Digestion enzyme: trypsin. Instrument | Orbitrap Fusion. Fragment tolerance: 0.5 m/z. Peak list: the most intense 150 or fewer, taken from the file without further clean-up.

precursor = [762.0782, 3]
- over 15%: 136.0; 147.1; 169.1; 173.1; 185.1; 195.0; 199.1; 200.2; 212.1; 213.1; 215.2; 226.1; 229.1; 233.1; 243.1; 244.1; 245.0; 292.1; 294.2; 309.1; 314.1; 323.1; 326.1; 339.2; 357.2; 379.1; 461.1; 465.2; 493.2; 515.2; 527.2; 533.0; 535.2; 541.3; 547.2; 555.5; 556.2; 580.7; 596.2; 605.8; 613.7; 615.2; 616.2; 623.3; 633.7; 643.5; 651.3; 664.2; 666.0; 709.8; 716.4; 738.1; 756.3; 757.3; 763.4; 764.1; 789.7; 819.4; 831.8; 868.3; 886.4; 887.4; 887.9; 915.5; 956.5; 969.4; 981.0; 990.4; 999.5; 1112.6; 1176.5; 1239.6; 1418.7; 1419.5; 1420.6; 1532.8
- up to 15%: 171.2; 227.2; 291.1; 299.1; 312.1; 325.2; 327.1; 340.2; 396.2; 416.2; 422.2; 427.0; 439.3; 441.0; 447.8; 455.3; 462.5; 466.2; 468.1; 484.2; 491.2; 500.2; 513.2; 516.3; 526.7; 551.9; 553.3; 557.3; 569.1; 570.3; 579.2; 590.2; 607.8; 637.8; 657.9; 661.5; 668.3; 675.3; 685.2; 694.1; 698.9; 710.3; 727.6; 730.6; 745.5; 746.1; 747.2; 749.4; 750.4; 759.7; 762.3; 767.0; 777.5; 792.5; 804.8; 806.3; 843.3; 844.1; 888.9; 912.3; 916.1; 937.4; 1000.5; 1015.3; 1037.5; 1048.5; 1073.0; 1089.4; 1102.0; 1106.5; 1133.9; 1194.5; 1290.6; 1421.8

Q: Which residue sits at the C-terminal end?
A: The residue is lysine (K).

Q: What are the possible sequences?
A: NPNLAIEISGYLIEELRDPK (99%)

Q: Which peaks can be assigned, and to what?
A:
ion	m/z
y1	147.1
y2	244.1
y4	515.2
y6	757.3
y7	886.4
y8	999.5
y9	1112.6
y12	1419.5
y12(2+)	710.3
y13	1532.8
y13(2+)	767.0
y15(2+)	887.9
b2	212.1
b3	326.1
b6	623.3
b12(2+)	643.5
y2-H2O	226.1
b2-NH3	195.0
b4-NH3	422.2
b5-NH3	493.2
immonium Y	136.0
y8 isotope	1000.5
y12 isotope	1420.6

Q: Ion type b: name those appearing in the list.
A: b2, b3, b6 and b12.